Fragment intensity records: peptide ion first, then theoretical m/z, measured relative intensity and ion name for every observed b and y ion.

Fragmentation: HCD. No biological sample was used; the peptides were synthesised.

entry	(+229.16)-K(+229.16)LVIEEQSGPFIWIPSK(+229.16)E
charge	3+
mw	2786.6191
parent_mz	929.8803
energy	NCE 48
m/z        rel. int.  assignment
294.218    19         b1++
345.205    2          y4++
350.760    39         b2++
400.294    75         b3++
456.836    35         b4++
505.318    20         y2
521.357    54         b5++
585.879    36         b6++
587.428    57         b1
592.350    29         y3
649.908    26         b7++
689.403    100        y4
693.424    11         b8++
700.512    36         b2
721.935    10         b9++
799.581    37         b3
802.487    11         y5
912.665    13         b4
988.567    2          y6
1041.707   13         b5
1170.750   10         b6
1298.808   4          b7
1442.862   2          b9

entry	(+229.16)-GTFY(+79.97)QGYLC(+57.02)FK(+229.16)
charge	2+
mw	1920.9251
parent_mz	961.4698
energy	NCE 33
m/z        rel. int.  assignment
287.192    19         b1
376.276    100        y1
388.239    31         b2
523.344    38         y2
535.308    26         b3
683.375    46         y3
796.459    38         y4
906.396    18         b5
959.522    17         y5
963.417    11         b6
1016.544   37         y6
1126.481   18         b7
1144.602   15         y7
1239.565   13         b8
1387.632   14         y8
1399.595   10         b9

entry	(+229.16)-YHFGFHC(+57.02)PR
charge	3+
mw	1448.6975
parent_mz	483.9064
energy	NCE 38
m/z        rel. int.  assignment
175.119    32         y1
265.650    26         b2++
272.172    33         y2
285.134    59         y4++
339.184    8          b3++
358.668    4          y5++
367.695    30         b4++
387.179    7          y6++
393.234    76         b1
432.202    57         y3
441.229    2          b5++
460.713    9          y7++
509.758    3          b6++
529.243    4          y8++
530.292    100        b2
569.261    55         y4
677.361    8          b3
716.330    18         y5
734.382    18         b4
773.351    46         y6
881.451    8          b5
920.420    14         y7

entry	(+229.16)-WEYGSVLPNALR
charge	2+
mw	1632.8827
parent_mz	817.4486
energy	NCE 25
m/z        rel. int.  assignment
175.119    68         y1
288.203    5          y2
342.214    6          y6++
359.240    5          y3
416.250    70         b1
545.292    100        b2
570.336    48         y5
683.420    24         y6
708.355    36         b3
782.488    12         y7
852.409    16         b5
869.520    17         y8
926.542    46         y9
951.477    39         b6
1064.561   87         b7
1089.605   67         y10
1218.648   55         y11
1275.657   6          b9
1459.778   24         b11

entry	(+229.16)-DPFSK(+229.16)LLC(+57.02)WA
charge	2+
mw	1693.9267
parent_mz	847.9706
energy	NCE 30
m/z        rel. int.  assignment
276.134    4          y2
345.197    100        b1
436.165    8          y3
442.250    2          b2
517.308    13         b5++
573.850    27         b6++
589.318    3          b3
630.392    43         b7++
675.876    6          y9++
710.407    61         b8++
803.447    28         b9++
1019.591   1          y6
1033.608   1          b5
1106.623   2          y7
1146.692   2          b6
1259.776   3          b7
1350.744   18         y9

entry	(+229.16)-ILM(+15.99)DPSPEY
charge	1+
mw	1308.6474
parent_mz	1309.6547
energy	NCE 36
m/z        rel. int.  assignment
343.254    100        b1
408.177    33         y3
456.338    73         b2
495.209    6          y4
592.261    6          y5
603.374    6          b3
718.401    20         b4
902.485    2          b6

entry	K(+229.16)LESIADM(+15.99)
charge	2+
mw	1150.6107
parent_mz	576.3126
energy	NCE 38
m/z        rel. int.  assignment
166.053    100        y1
281.080    47         y2
344.216    3          b4++
352.117    19         y3
471.349    15         b2
600.392    22         b3
687.424    43         b4
800.508    22         b5
871.545    19         b6
986.572    14         b7

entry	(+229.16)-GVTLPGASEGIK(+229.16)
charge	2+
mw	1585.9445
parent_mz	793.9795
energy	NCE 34
m/z        rel. int.  assignment
287.192    11         b1
376.276    33         y1
386.260    29         b2
487.308    51         b3
489.360    4          y2
494.287    8          y8++
546.381    26         y3
600.392    78         b4
675.424    6          y4
697.445    2          b5
754.466    5          b6
762.456    11         y5
825.503    10         b7
833.493    6          y6
890.514    7          y7
912.535    3          b8
987.567    100        y8
1041.578   8          b9
1098.599   6          b10
1100.651   12         y9
1201.699   12         y10
1211.683   7          b11
1300.767   3          y11

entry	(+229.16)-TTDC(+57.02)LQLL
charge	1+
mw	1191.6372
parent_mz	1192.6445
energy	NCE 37
m/z        rel. int.  assignment
132.102    1          y1
331.218    26         b1
432.266    12         b2
547.292    100        b3
707.323    57         b4
820.407    24         b5
948.466    29         b6
1061.550   3          b7

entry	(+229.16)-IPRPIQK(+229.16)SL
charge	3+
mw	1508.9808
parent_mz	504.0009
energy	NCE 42
m/z        rel. int.  assignment
132.102    3          y1
219.134    6          y2
298.708    22         b3++
343.254    100        b1
347.234    2          b4++
403.776    2          b5++
457.797    5          y6++
467.805    4          b6++
576.392    16         y3
584.374    29         y8++
596.408    2          b3
704.450    19         y4
817.534    4          y5
914.587    14         y6
934.604    3          b6
1167.741   1          y8